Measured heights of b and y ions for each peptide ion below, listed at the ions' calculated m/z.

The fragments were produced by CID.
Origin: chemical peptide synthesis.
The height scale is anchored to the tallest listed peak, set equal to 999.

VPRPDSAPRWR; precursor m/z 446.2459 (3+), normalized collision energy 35
175.119 / 13 [y1]; 177.118 / 1 [b3++]; 181.103 / 1 [y2++]; 197.128 / 1 [b2]; 259.153 / 1 [y3++];
283.158 / 1 [b5++]; 307.680 / 26 [y4++]; 326.674 / 6 [b6++]; 343.198 / 9 [y5++]; 353.230 / 14 [b3];
361.198 / 14 [y2]; 362.193 / 4 [b7++]; 386.714 / 999 [y6++]; 410.719 / 2 [b8++]; 450.282 / 1 [b4];
488.770 / 15 [b9++]; 492.754 / 41 [y8++]; 517.299 / 1 [y3]; 565.309 / 395 [b5]; 570.805 / 4 [y9++];
581.809 / 9 [b10++]; 614.352 / 9 [y4]; 619.331 / 11 [y10++]; 652.341 / 11 [b6]; 685.389 / 1 [y5];
723.378 / 9 [b7]; 772.421 / 2 [y6]; 820.431 / 1 [b8]; 887.448 / 1 [y7]; 976.532 / 1 [b9];
984.501 / 1 [y8]

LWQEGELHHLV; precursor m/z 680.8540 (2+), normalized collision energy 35
231.170 / 26 [y2]; 300.171 / 208 [b2]; 368.229 / 117 [y3]; 374.211 / 7 [y6++]; 402.722 / 11 [y7++];
428.229 / 99 [b3]; 467.243 / 14 [y8++]; 497.243 / 8 [b8++]; 505.288 / 140 [y4]; 531.272 / 155 [y9++];
557.272 / 145 [b4]; 565.773 / 352 [b9++]; 614.293 / 139 [b5]; 618.372 / 265 [y5]; 622.315 / 999 [b10++];
624.312 / 373 [y10++]; 743.336 / 69 [b6]; 747.415 / 64 [y6]; 804.436 / 432 [y7]; 856.420 / 61 [b7];
933.479 / 418 [y8]; 993.479 / 172 [b8]; 1061.537 / 346 [y9]; 1130.538 / 137 [b9]; 1243.622 / 2 [b10];
1247.617 / 10 [y10]

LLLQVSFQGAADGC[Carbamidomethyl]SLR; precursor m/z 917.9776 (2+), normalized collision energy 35
288.203 / 33 [y2]; 340.259 / 30 [b3]; 375.235 / 125 [y3]; 425.198 / 15 [y8++]; 468.318 / 102 [b4];
535.266 / 82 [y4]; 567.386 / 205 [b5]; 591.272 / 23 [y11++]; 592.287 / 362 [y5]; 654.419 / 98 [b6];
684.322 / 127 [y13++]; 707.314 / 548 [y6]; 748.352 / 154 [y14++]; 778.351 / 484 [y7]; 801.487 / 167 [b7];
804.894 / 434 [y15++]; 849.388 / 289 [y8]; 861.436 / 65 [y16++]; 906.410 / 779 [y9]; 929.545 / 140 [b8];
986.567 / 101 [b9]; 1034.468 / 394 [y10]; 1057.604 / 189 [b10]; 1128.641 / 211 [b11]; 1181.537 / 457 [y11];
1243.668 / 218 [b12]; 1268.569 / 999 [y12]; 1300.690 / 41 [b13]; 1367.637 / 353 [y13]; 1460.720 / 84 [b14];
1495.696 / 77 [y14]; 1547.752 / 29 [b15]; 1608.780 / 6 [y15]; 1660.836 / 102 [b16]

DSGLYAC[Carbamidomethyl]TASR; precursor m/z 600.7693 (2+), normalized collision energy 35
175.119 / 29 [y1]; 203.066 / 15 [b2]; 260.088 / 132 [b3]; 262.151 / 173 [y2]; 333.155 / 50 [y6++];
333.188 / 50 [y3]; 373.172 / 273 [b4]; 414.687 / 26 [y7++]; 434.236 / 106 [y4]; 471.229 / 29 [y8++];
499.740 / 89 [y9++]; 536.235 / 314 [b5]; 543.256 / 19 [y10++]; 594.266 / 259 [y5]; 607.272 / 53 [b6];
665.304 / 593 [y6]; 767.303 / 63 [b7]; 828.367 / 999 [y7]; 868.351 / 30 [b8]; 939.388 / 116 [b9];
941.451 / 30 [y8]; 998.472 / 41 [y9]; 1026.420 / 40 [b10]

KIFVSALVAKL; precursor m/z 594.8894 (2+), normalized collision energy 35
242.186 / 100 [b2]; 260.197 / 166 [y2]; 272.197 / 11 [y5++]; 288.181 / 5 [b5++]; 307.715 / 3 [y6++];
331.234 / 165 [y3]; 351.231 / 16 [y7++]; 380.242 / 7 [b7++]; 389.255 / 66 [b3]; 400.766 / 11 [y8++];
430.302 / 123 [y4]; 465.295 / 44 [b9++]; 474.300 / 11 [y9++]; 488.323 / 182 [b4]; 529.342 / 243 [b10++];
530.842 / 17 [y10++]; 543.386 / 73 [y5]; 575.355 / 58 [b5]; 614.424 / 82 [y6]; 646.392 / 66 [b6];
701.456 / 318 [y7]; 759.476 / 210 [b7]; 800.524 / 261 [y8]; 858.545 / 512 [b8]; 929.582 / 897 [b9];
947.592 / 999 [y9]; 1057.677 / 56 [b10]; 1060.677 / 541 [y10]

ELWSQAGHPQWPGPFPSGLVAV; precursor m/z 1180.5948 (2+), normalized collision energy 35
401.276 / 2 [y4]; 429.213 / 3 [b3]; 458.297 / 4 [y5]; 516.245 / 3 [b4]; 545.329 / 2 [y6];
642.382 / 174 [y7]; 644.304 / 8 [b5]; 660.810 / 1 [b11++]; 709.336 / 1 [b12++]; 715.341 / 16 [b6];
737.847 / 4 [b13++]; 772.362 / 6 [b7]; 786.373 / 1 [b14++]; 789.451 / 4 [y8]; 823.428 / 7 [y16++];
858.946 / 7 [y17++]; 886.503 / 47 [y9]; 908.434 / 17 [b16++]; 909.421 / 126 [b8]; 922.976 / 4 [y18++];
943.525 / 43 [y10]; 951.950 / 37 [b17++]; 1006.474 / 3 [b9]; 1040.578 / 919 [y11]; 1134.533 / 201 [b10];
1226.657 / 172 [y12]; 1320.612 / 999 [b11]; 1354.715 / 3 [y13]; 1417.665 / 33 [b12]; 1451.768 / 114 [y14];
1474.686 / 62 [b13]; 1571.739 / 8 [b14]; 1588.827 / 17 [y15]; 1645.849 / 66 [y16]; 1716.886 / 38 [y17];
1718.807 / 364 [b15]; 1815.860 / 5 [b16]; 1844.944 / 9 [y18]; 1902.892 / 30 [b17]; 1931.976 / 7 [y19];
1959.914 / 5 [b18]

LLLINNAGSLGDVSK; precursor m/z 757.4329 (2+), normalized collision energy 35
227.175 / 106 [b2]; 234.145 / 50 [y2]; 333.213 / 75 [y3]; 340.259 / 251 [b3]; 353.193 / 2 [y7++];
381.703 / 1 [y8++]; 448.240 / 88 [y4]; 453.344 / 102 [b4]; 505.262 / 338 [y5]; 531.265 / 18 [y11++];
567.386 / 70 [b5]; 587.807 / 58 [y12++]; 618.346 / 170 [y6]; 644.349 / 570 [y13++]; 681.429 / 65 [b6];
700.891 / 59 [y14++]; 705.378 / 152 [y7]; 762.399 / 154 [y8]; 809.488 / 13 [b8]; 833.436 / 320 [y9];
896.520 / 35 [b9]; 947.479 / 324 [y10]; 1009.604 / 77 [b10]; 1061.522 / 999 [y11]; 1066.625 / 26 [b11];
1174.606 / 416 [y12]; 1181.652 / 65 [b12]; 1280.721 / 99 [b13]; 1287.690 / 181 [y13]; 1367.753 / 46 [b14];
1400.774 / 1 [y14]

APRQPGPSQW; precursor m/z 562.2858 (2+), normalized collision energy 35
169.097 / 6 [b2]; 205.097 / 60 [y1]; 275.658 / 2 [b5++]; 304.169 / 6 [b6++]; 325.198 / 107 [b3];
333.156 / 47 [y2]; 352.696 / 27 [b7++]; 396.212 / 63 [b8++]; 420.188 / 8 [y3]; 453.257 / 692 [b4];
460.241 / 999 [b9++]; 478.241 / 6 [y8++]; 517.241 / 214 [y4]; 526.767 / 308 [y9++]; 550.310 / 39 [b5];
574.262 / 33 [y5]; 607.331 / 299 [b6]; 671.315 / 692 [y6]; 704.384 / 27 [b7]; 791.416 / 153 [b8];
799.373 / 53 [y7]; 919.474 / 199 [b9]; 955.474 / 70 [y8]; 1052.527 / 5 [y9]

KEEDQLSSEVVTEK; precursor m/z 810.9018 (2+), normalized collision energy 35
258.145 / 98 [b2]; 276.155 / 57 [y2]; 377.203 / 412 [y3]; 387.187 / 82 [b3]; 396.211 / 4 [y7++];
459.214 / 14 [b8++]; 476.271 / 253 [y4]; 496.269 / 5 [y9++]; 502.214 / 575 [b4]; 523.735 / 13 [b9++];
560.298 / 4 [y10++]; 573.270 / 42 [b10++]; 575.340 / 232 [y5]; 617.812 / 4 [y11++]; 630.273 / 73 [b5];
673.328 / 31 [b12++]; 682.333 / 11 [y12++]; 704.383 / 101 [y6]; 737.849 / 12 [b13++]; 743.357 / 309 [b6];
746.854 / 27 [y13++]; 791.415 / 325 [y7]; 830.389 / 101 [b7]; 878.447 / 999 [y8]; 917.421 / 48 [b8];
991.531 / 504 [y9]; 1046.464 / 247 [b9]; 1119.589 / 802 [y10]; 1145.532 / 371 [b10]; 1234.616 / 265 [y11];
1244.600 / 495 [b11]; 1345.648 / 200 [b12]; 1363.659 / 334 [y12]; 1474.691 / 198 [b13]; 1492.701 / 309 [y13]

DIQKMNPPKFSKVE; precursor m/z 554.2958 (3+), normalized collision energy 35
188.116 / 6 [y3++]; 229.118 / 91 [b2]; 243.140 / 16 [b4++]; 247.129 / 67 [y2]; 305.166 / 8 [y5++];
357.177 / 74 [b3]; 365.681 / 13 [b6++]; 369.213 / 44 [y6++]; 375.224 / 40 [y3]; 414.208 / 52 [b7++];
417.740 / 98 [y7++]; 462.256 / 160 [y4]; 466.266 / 516 [y8++]; 485.272 / 73 [b4]; 523.287 / 289 [y9++];
526.781 / 252 [b9++]; 588.808 / 196 [y10++]; 600.316 / 137 [b10++]; 609.324 / 112 [y5]; 616.312 / 70 [b5];
643.832 / 155 [b11++]; 652.855 / 689 [y11++]; 707.879 / 752 [b12++]; 716.884 / 400 [y12++]; 730.355 / 192 [b6];
737.419 / 90 [y6]; 757.413 / 999 [b13++]; 773.427 / 40 [y13++]; 827.408 / 17 [b7]; 834.472 / 79 [y7];
924.461 / 17 [b8]; 931.525 / 75 [y8]; 1045.568 / 17 [y9]; 1052.556 / 5 [b9]; 1176.608 / 15 [y10];
1286.656 / 3 [b11]

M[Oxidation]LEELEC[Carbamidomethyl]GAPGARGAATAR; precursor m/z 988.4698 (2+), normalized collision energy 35
347.204 / 25 [y3]; 390.169 / 50 [b3]; 418.241 / 30 [y4]; 464.260 / 51 [y10++]; 489.278 / 56 [y5];
519.212 / 48 [b4]; 528.289 / 82 [y12++]; 546.299 / 173 [y6]; 608.304 / 938 [y13++]; 632.296 / 36 [b5];
672.826 / 55 [y14++]; 702.401 / 89 [y7]; 729.368 / 555 [y15++]; 744.334 / 15 [b14++]; 761.339 / 24 [b6];
773.438 / 55 [y8]; 779.853 / 31 [b15++]; 793.889 / 999 [y16++]; 815.372 / 11 [b16++]; 830.459 / 26 [y9];
858.410 / 140 [y17++]; 901.414 / 46 [b18++]; 914.952 / 246 [y18++]; 921.369 / 284 [b7]; 927.512 / 188 [y10];
978.391 / 5 [b8]; 998.549 / 23 [y11]; 1049.428 / 91 [b9]; 1055.570 / 51 [y12]; 1146.481 / 8 [b10];
1203.502 / 9 [b11]; 1215.601 / 89 [y13]; 1274.539 / 16 [b12]; 1430.640 / 76 [b13]; 1457.728 / 9 [y15];
1487.662 / 7 [b14]; 1558.699 / 14 [b15]; 1586.770 / 3 [y16]; 1629.736 / 23 [b16]; 1801.821 / 78 [b18]

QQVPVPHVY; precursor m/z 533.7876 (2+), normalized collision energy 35
182.081 / 34 [y1]; 257.124 / 62 [b2]; 258.134 / 4 [y4++]; 281.150 / 24 [y2]; 307.668 / 1 [y5++];
356.193 / 291 [b3]; 356.195 / 291 [y6++]; 393.716 / 11 [b7++]; 405.729 / 70 [y7++]; 418.208 / 13 [y3];
443.251 / 133 [b8++]; 453.246 / 7 [b4]; 515.261 / 377 [y4]; 552.314 / 21 [b5]; 614.330 / 64 [y5];
649.367 / 2 [b6]; 711.382 / 999 [y6]; 786.426 / 25 [b7]; 810.451 / 90 [y7]; 885.494 / 31 [b8];
938.509 / 2 [y8]

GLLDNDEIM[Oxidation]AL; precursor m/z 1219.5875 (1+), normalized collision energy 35
350.174 / 24 [y3]; 399.224 / 21 [b4]; 463.258 / 68 [y4]; 513.267 / 32 [b5]; 592.301 / 57 [y5];
628.294 / 69 [b6]; 707.328 / 40 [y6]; 757.336 / 181 [b7]; 821.371 / 82 [y7]; 870.420 / 500 [b8];
936.398 / 182 [y8]; 1017.456 / 380 [b9]; 1049.482 / 200 [y9]; 1088.493 / 999 [b10]; 1162.566 / 13 [y10]